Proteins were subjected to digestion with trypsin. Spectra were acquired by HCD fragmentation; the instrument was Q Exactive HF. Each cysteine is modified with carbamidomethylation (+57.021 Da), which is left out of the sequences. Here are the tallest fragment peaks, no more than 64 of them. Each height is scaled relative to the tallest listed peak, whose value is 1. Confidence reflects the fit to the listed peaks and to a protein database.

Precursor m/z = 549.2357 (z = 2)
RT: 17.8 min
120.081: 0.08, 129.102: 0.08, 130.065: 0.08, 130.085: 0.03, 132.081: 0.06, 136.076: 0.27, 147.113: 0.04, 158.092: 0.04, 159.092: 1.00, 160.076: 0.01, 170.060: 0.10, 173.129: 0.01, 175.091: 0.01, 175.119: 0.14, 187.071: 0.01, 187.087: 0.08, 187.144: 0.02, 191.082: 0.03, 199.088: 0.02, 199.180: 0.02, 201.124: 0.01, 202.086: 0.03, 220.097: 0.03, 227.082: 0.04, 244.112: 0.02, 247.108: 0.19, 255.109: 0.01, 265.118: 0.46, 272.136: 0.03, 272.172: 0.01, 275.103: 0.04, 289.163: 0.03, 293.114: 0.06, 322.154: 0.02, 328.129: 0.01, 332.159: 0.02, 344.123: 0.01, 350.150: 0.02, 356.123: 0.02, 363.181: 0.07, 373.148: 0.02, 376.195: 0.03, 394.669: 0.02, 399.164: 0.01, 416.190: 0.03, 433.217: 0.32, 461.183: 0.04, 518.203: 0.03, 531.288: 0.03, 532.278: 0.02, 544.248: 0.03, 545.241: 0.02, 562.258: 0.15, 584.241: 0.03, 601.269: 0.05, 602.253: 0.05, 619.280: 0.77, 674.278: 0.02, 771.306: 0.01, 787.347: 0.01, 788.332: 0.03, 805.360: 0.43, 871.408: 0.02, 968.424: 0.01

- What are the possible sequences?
  1) EYWGEGSNR, probability 99%

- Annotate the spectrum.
  136.076 (immonium Y), 158.092 (y1-NH3), 159.092 (immonium W), 175.119 (y1), 187.071 (int. GE), 265.118 (a2), 272.136 (y2-NH3), 275.103 (b2-H2O), 289.163 (y2), 293.114 (b2), 322.154 (int. YW-CO), 350.150 (int. YW), 373.148 (int. WGE), 376.195 (y3), 394.669 (y7-NH3²⁺), 416.190 (y4-NH3), 433.217 (y4), 461.183 (b3-H2O), 518.203 (b4-H2O), 544.248 (y5-H2O), 562.258 (y5), 601.269 (y6-H2O), 602.253 (y6-NH3), 619.280 (y6), 787.347 (y7-H2O), 788.332 (y7-NH3), 805.360 (y7), 968.424 (y8)

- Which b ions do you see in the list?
  b2.